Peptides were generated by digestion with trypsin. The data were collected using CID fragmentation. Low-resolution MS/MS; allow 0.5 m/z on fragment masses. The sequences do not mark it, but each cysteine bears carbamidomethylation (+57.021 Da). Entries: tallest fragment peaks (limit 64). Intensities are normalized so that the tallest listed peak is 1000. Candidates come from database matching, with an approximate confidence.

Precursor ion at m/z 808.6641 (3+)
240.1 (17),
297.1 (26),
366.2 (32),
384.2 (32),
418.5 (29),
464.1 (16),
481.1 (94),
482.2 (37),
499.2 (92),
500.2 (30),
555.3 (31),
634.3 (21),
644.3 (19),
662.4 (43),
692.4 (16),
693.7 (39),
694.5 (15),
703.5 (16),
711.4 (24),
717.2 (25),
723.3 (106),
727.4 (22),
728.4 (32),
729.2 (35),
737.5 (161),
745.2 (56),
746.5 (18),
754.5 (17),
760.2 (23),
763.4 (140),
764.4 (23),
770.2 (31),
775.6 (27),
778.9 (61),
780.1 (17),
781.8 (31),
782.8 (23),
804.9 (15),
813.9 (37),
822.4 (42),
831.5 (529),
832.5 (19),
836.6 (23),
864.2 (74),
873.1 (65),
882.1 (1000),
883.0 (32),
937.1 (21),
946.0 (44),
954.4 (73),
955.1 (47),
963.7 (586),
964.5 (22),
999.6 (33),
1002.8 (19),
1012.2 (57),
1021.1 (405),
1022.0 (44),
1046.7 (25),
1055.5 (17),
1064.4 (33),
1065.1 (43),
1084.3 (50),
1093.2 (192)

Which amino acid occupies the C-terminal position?
The residue is lysine (K).

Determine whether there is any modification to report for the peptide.
Yes. Modification entry: cyclisation to pyroglutamate on the N-terminus.

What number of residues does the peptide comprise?
The peptide has 22 residues.

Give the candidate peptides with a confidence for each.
{"[-17.0265]-QQGSDYTSTSEEEYGSHHSSPK": 0.99}

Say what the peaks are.
ion	m/z
b3	297.1
b4-H2O	366.2
b4	384.2
b5-H2O	481.1
b5	499.2
b5 isotope	500.2
y5	555.3
b6	662.4
y20-H2O+++	723.3
y13++	737.5
b7	763.4
b7 isotope	764.4
y15++	831.5
y8	836.6
y16++	882.1
y17++	963.7
y9	999.6
y18++	1021.1
y19++	1064.4
y20++	1093.2